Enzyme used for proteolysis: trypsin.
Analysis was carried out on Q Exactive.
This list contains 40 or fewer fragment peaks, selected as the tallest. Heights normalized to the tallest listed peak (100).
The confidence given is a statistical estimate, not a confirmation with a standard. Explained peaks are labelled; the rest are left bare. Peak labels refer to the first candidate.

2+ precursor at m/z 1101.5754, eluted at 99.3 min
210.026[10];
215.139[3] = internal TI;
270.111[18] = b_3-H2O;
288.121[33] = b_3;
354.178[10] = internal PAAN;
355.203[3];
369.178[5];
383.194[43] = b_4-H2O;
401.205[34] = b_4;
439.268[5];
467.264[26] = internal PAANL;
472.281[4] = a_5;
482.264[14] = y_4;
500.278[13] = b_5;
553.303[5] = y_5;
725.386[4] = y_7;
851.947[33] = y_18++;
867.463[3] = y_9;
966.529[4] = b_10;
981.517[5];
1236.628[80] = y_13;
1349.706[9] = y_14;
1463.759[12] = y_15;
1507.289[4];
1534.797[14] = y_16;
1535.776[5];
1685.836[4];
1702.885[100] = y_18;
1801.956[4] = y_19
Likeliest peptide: DATIVPAANLPSANAATAAYTAK
Probability: 0.99
Modifications: none; Formula: C96H156N26O33; Calculated mass: 2201.1328 Da; Intensity explained: 92%; Cleavages seen: 11 of 22; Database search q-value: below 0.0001